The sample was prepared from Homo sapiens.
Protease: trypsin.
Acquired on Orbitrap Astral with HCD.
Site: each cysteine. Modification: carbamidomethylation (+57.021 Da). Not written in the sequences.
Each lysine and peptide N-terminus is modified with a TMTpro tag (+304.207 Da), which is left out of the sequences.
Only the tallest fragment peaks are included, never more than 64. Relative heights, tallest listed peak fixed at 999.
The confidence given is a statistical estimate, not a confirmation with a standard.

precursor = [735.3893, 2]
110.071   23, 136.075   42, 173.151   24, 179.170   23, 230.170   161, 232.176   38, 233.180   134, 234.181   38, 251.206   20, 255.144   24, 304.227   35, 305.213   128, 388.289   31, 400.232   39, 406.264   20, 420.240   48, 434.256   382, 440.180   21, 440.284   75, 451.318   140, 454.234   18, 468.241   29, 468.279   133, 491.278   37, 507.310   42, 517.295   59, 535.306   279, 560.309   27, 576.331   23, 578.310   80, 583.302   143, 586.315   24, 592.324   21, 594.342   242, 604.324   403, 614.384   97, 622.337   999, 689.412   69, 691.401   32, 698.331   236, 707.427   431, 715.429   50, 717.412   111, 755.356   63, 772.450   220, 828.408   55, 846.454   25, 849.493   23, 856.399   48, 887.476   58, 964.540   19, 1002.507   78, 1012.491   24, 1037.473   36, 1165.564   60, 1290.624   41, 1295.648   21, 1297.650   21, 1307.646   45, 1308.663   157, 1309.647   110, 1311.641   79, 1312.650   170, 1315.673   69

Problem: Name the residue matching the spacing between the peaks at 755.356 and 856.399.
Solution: The difference is 101.043, which corresponds to threonine (T), residue mass 101.048.

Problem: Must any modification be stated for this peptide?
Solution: No, there is none to report.

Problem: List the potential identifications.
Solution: {"YDDGTYK": 0.99}

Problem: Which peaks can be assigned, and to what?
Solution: 136.075 [Imm-Y]; 305.213 [intact tag]; 440.284 [a_1+]; 451.318 [y_1+]; 468.279 [b_1+]; 583.302 [b_2+]; 614.384 [y_2+]; 698.331 [b_3+]; 715.429 [y_3+]; 755.356 [b_4+]; 772.450 [y_4+]; 828.408 [a_5+]; 856.399 [b_5+]; 887.476 [y_5+]; 1002.507 [y_6+]

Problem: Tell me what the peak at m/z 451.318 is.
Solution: mz=451.318; ion=y_1+; description=the last residue (K), charge 1+

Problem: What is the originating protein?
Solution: Phosphatidylinositol 3,4,5-trisphosphate-dependent Rac exchanger 1 protein (PREX1, Q8TCU6), residues 496 to 502.

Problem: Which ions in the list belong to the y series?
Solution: y1, y2, y3, y4, y5 and y6.

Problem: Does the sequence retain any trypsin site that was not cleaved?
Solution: No missed sites.